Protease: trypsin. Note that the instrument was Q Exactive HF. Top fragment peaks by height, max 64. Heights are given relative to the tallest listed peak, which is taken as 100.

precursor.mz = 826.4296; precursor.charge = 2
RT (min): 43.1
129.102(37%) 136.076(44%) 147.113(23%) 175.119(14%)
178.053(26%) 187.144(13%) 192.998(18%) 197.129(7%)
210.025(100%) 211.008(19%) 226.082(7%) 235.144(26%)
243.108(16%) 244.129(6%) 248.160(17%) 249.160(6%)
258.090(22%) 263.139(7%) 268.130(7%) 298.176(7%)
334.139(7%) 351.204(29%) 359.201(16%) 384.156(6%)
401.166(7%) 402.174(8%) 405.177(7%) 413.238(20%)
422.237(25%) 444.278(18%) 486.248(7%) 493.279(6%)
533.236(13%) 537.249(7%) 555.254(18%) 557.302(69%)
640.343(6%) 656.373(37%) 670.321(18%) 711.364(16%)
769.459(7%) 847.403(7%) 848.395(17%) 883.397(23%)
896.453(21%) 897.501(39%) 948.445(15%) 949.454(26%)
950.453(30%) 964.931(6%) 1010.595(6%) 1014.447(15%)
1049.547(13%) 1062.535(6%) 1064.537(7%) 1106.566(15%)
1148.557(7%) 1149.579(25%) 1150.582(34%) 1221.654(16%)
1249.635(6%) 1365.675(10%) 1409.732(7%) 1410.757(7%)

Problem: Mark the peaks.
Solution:
ion	m/z
y1	175.119
b2-NH3	226.082
b2	243.108
int. VPT	298.176
y3	359.201
y5	557.302
y6	656.373
y7	769.459
b8	883.397
y8	897.501
y9	1010.595
y11-NH3	1221.654
y13	1409.732

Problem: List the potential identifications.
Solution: {"NQGNNNIQIVPTPSR": "99%"}

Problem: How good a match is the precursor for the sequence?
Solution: That is an error of +0.5 ppm, since the calculated m/z is 826.4292.

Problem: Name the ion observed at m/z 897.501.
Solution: For m/z 897.501, the assignment is y8: the last 8 residues (QIVPTPSR), charge 1+.